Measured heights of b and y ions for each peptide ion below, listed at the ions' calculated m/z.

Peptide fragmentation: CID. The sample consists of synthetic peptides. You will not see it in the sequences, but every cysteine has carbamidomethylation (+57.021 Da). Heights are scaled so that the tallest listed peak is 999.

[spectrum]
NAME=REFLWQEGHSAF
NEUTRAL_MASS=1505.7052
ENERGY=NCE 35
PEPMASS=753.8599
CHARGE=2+
mz | Height | label
286.151 | 30 | b2
324.155 | 20 | y3
388.172 | 20 | y7++
433.219 | 50 | b3
461.214 | 40 | y4
481.212 | 10 | y8++
495.246 | 20 | b7++
518.236 | 160 | y5
537.754 | 20 | y9++
546.303 | 240 | b4
592.286 | 559 | b9++
611.288 | 20 | y10++
635.802 | 999 | b10++
647.278 | 110 | y6
671.320 | 519 | b11++
675.809 | 30 | y11++
732.383 | 310 | b5
775.337 | 40 | y7
860.441 | 200 | b6
961.416 | 140 | y8
989.484 | 240 | b7
1046.505 | 230 | b8
1074.500 | 20 | y9
1183.564 | 80 | b9
1221.569 | 20 | y10
1341.633 | 20 | b11

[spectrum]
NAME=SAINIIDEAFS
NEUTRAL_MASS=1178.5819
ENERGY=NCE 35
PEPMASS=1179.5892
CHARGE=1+
mz | Height | label
499.287 | 70 | b5
612.372 | 90 | b6
681.309 | 80 | y6
727.398 | 50 | b7
794.393 | 30 | y7
856.441 | 140 | b8
908.436 | 20 | y8
927.478 | 799 | b9
1021.520 | 20 | y9
1074.547 | 999 | b10

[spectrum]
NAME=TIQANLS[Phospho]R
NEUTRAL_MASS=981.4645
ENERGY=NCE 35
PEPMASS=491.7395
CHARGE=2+
mz | Height | label
175.119 | 40 | y1
215.139 | 749 | b2
342.117 | 150 | y2
343.198 | 350 | b3
384.674 | 999 | y6++
414.235 | 150 | b4
441.216 | 60 | y7++
455.201 | 100 | y3
528.278 | 70 | b5
569.244 | 200 | y4
640.281 | 579 | y5
641.362 | 190 | b6
768.340 | 569 | y6
808.360 | 10 | b7

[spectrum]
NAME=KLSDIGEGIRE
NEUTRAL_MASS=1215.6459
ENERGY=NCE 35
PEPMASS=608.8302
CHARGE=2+
mz | Height | label
242.186 | 86 | b2
304.162 | 86 | y2
329.218 | 43 | b3
330.669 | 157 | y6++
417.246 | 43 | y3
444.245 | 599 | b4
444.725 | 100 | y8++
457.253 | 29 | b9++
474.267 | 385 | y4
488.241 | 14 | y9++
535.304 | 271 | b10++
544.783 | 514 | y10++
557.329 | 200 | b5
603.310 | 43 | y5
660.331 | 856 | y6
743.393 | 143 | b7
773.415 | 799 | y7
800.415 | 14 | b8
888.442 | 185 | y8
913.499 | 114 | b9
975.474 | 999 | y9
1088.558 | 557 | y10

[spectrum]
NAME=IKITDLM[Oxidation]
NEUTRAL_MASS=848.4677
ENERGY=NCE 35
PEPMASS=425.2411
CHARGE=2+
mz | Height | label
166.053 | 280 | y1
242.186 | 529 | b2
279.137 | 300 | y2
342.718 | 30 | b6++
355.270 | 150 | b3
394.164 | 519 | y3
456.318 | 450 | b4
495.212 | 200 | y4
571.345 | 310 | b5
608.296 | 999 | y5
684.429 | 380 | b6
736.391 | 120 | y6